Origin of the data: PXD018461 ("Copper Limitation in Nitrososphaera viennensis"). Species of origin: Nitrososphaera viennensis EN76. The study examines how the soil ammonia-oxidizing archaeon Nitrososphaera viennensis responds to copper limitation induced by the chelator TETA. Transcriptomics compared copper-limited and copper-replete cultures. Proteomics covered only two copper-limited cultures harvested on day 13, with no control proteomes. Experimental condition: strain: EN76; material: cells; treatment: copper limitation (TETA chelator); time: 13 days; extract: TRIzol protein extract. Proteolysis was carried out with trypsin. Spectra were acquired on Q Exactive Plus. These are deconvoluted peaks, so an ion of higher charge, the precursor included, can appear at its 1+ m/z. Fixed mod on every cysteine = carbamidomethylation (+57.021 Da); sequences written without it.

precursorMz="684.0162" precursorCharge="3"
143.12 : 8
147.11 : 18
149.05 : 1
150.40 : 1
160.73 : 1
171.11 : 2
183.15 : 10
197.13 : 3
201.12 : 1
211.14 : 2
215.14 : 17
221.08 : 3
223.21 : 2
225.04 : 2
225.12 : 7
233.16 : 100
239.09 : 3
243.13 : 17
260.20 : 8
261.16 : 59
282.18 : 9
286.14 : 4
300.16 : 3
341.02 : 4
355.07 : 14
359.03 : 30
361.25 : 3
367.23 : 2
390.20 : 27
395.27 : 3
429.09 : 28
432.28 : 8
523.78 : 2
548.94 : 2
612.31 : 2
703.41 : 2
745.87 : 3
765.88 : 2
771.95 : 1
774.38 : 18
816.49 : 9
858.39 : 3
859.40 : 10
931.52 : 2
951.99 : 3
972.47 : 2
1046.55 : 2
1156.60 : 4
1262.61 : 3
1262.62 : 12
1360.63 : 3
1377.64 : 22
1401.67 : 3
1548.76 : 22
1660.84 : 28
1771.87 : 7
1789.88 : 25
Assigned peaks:
* 143.12 = int LG-CO
* 147.11 = y1
* 171.11 = int LG
* 197.13 = int TI-H2O
* 215.14 = int TI
* 225.12 = int LE-H2O
* 233.16 = a2
* 243.13 = int LE
* 260.20 = y2
* 261.16 = b2
* 286.14 = int GLD
* 300.16 = int ELG
* 361.25 = y3
* 390.20 = b3
* 432.28 = y4
* 523.78 = y9 2+
* 703.41 = y6
* 745.87 = y13 2+
* 765.88 = y14-NH3 2+
* 774.38 = y14 2+
* 816.49 = y7
* 931.52 = y8
* 951.99 = y17 2+
* 1046.55 = y9
* 1262.62 = y11
* 1360.63 = y12-NH3
* 1377.64 = y12
* 1660.84 = y15
* 1771.87 = y16-H2O
* 1789.88 = y16
Best match: FLELGLDTDDDLRDATIK
Match confidence: 99%
Next best: nothing close
Modified residues: none
Share of listed intensity explained: 71%
Backbone bonds with an ion: 15 of 17
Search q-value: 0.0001
Taxon: Nitrososphaera viennensis
Neutral mass: 2049.027 Da